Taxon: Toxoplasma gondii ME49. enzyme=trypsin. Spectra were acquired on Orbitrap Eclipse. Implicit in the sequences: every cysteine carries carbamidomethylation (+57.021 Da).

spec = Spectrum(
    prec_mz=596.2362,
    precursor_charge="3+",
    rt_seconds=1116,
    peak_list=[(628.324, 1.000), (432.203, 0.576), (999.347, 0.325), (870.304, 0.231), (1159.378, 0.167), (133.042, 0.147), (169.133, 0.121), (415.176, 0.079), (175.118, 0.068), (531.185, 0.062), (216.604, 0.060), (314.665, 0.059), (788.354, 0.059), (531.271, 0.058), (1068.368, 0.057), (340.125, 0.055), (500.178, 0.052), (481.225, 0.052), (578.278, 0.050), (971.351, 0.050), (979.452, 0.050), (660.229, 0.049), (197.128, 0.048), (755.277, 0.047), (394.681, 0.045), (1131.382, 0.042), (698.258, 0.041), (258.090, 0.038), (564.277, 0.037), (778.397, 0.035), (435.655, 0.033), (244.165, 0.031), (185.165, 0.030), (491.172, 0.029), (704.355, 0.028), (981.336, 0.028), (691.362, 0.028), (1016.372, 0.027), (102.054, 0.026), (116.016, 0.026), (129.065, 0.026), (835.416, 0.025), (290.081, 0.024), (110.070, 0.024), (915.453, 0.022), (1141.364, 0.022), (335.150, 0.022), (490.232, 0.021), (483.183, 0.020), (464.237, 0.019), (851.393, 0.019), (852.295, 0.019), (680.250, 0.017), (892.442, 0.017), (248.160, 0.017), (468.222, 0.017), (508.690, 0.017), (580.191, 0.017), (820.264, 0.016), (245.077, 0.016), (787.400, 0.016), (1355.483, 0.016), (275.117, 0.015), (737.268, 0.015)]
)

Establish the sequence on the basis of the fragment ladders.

In neutral form, the 3+ precursor at m/z 596.2362 has a mass of 1785.687 Da.

y series read C-terminus first; origin at water plus a proton (19.018):
y1 175.118: +156.100 = R
y2 335.150: +160.032 = C(+57.02)
y3 432.203: +97.053 = P
y4 531.271: +99.068 = V
y5 628.324: +97.053 = P
y6 788.354: +160.030 = C(+57.02)
From the last y ion to the intact peptide (MH+): 998.34 = residues left unassigned

Take a proton (1.007) as the start and read the b series from the N-terminus:
b? 340.125: +339.118 = residues left unassigned
b? 698.258: +358.133 = residues left unassigned
b? 755.277: +57.019 = G
b? 870.304: +115.027 = D
b? 999.347: +129.043 = E
b? 1159.378: +160.031 = C(+57.02)

Reading, N- to C-terminus: <339.118><358.133>GDECPVPCR (unresolved stretches are given as masses).

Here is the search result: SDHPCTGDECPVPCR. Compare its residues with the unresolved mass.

The gap of 339.118 is SDH, calculated 339.118.
The gap of 358.133 is PC(cam)T, calculated 358.131.
Its calculated mass is 1785.687 Da, and the precursor gives 1785.687.

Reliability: very high, 99%
Fragment assignments:
175.118 y1+
335.150 y2+
432.203 y3+
216.604 y3++
531.271 y4+
628.324 y5+
314.665 y5++
788.354 y6+
394.681 y6++
340.125 b3+
698.258 b6+
755.277 b7+
870.304 b8+
435.655 b8++
999.347 b9+
500.178 b9++
1159.378 b10+
580.191 b10++
415.176 y3-NH3+
680.250 b6-H2O+
737.268 b7-H2O+
852.295 b8-H2O+
981.336 b9-H2O+
491.172 b9-H2O++
1141.364 b10-H2O+
971.351 a9+
1131.382 a10+
169.133 int. PV-CO
197.128 int. PV
245.077 int. DE
258.090 int. PC
290.081 int. EC
531.185 int. PCTGD
660.229 int. PCTGDE
102.054 immonium E
110.070 immonium H
133.042 immonium C(cam)